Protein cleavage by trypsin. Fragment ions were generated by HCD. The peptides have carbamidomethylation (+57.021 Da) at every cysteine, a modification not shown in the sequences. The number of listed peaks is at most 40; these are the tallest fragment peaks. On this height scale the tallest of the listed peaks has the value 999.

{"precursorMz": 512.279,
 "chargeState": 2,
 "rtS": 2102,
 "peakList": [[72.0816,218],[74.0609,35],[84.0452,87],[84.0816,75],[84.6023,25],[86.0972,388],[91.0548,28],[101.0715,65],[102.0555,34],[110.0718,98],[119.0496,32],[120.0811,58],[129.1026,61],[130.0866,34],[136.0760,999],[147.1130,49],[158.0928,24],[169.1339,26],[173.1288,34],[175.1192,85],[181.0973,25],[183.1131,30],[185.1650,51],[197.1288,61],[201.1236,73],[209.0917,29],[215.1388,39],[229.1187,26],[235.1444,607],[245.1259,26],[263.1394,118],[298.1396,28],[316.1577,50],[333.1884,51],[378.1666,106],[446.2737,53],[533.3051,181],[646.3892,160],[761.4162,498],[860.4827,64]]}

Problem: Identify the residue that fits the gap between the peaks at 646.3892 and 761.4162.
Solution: gap=115.0270; residue=aspartate (D); residue mass=115.0269

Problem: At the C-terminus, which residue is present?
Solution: R, arginine.

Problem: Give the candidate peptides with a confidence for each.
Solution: YVDLSIASR
Certainty: 99%

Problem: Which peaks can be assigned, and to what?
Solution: 72.0816: Imm-V, 86.0972: Imm-L/I, 136.0760: Imm-Y, 158.0928: y1-NH3, 173.1288: internal LS-CO, 175.1192: y1, 183.1131: internal LS-H2O, 201.1236: internal LS, 229.1187: internal DL, 235.1444: a2, 245.1259: b2-H2O, 263.1394: b2, 333.1884: y3, 378.1666: b3, 446.2737: y4, 533.3051: y5, 646.3892: y6, 761.4162: y7, 860.4827: y8

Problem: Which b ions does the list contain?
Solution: b2 and b3.

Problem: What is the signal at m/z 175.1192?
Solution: Peak at m/z 175.1192, assigned y1: the last residue (R), charge 1+.

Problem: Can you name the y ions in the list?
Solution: y1, y3, y4, y5, y6, y7 and y8.

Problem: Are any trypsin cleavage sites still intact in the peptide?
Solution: Missed sites: 0.